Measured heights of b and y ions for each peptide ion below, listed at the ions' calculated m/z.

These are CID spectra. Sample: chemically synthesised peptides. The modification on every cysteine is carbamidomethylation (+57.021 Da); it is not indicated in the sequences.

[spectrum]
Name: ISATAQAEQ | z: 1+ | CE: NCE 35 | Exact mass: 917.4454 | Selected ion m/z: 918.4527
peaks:
(347.156 2) [y3];
(444.245 3) [b5];
(475.215 10) [y4];
(546.252 8) [y5];
(572.304 19) [b6];
(643.341 20) [b7];
(647.299 8) [y6];
(718.337 100) [y7];
(772.384 58) [b8];
(805.369 2) [y8]

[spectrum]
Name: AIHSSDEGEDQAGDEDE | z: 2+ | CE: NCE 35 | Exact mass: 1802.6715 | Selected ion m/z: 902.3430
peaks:
(392.130 6) [y3];
(409.219 12) [b4];
(507.157 5) [y4];
(564.178 31) [y5];
(611.278 16) [b6];
(620.757 11) [b12²⁺];
(635.216 62) [y6];
(649.268 4) [b13²⁺];
(706.782 12) [b14²⁺];
(740.321 55) [b7];
(763.274 36) [y7];
(771.303 28) [b15²⁺];
(797.342 11) [b8];
(810.282 13) [y15²⁺];
(828.816 63) [b16²⁺];
(866.824 3) [y16²⁺];
(878.301 63) [y8];
(926.385 64) [b9];
(1007.344 10) [y9];
(1041.412 60) [b10];
(1064.365 32) [y10];
(1169.471 79) [b11];
(1240.508 100) [b12];
(1297.529 8) [b13];
(1395.467 17) [y13];
(1412.556 20) [b14];
(1541.599 21) [b15]

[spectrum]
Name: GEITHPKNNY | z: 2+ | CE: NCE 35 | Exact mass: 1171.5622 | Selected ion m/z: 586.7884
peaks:
(182.081 1) [y1];
(187.071 5) [b2];
(296.124 3) [y2];
(300.155 5) [b3];
(386.690 8) [y6²⁺];
(401.203 11) [b4];
(410.167 4) [y3];
(437.214 14) [y7²⁺];
(439.230 1) [b8²⁺];
(493.756 33) [y8²⁺];
(496.251 27) [b9²⁺];
(538.262 58) [y4];
(635.315 100) [y5];
(763.410 11) [b7];
(772.374 23) [y6];
(873.421 19) [y7];
(877.453 3) [b8];
(986.505 3) [y8];
(991.496 1) [b9]

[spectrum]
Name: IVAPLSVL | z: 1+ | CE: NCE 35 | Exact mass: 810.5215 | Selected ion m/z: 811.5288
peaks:
(381.250 8) [b4];
(494.334 6) [b5];
(528.339 100) [y5];
(581.366 15) [b6];
(599.376 33) [y6];
(680.434 64) [b7];
(698.445 1) [y7]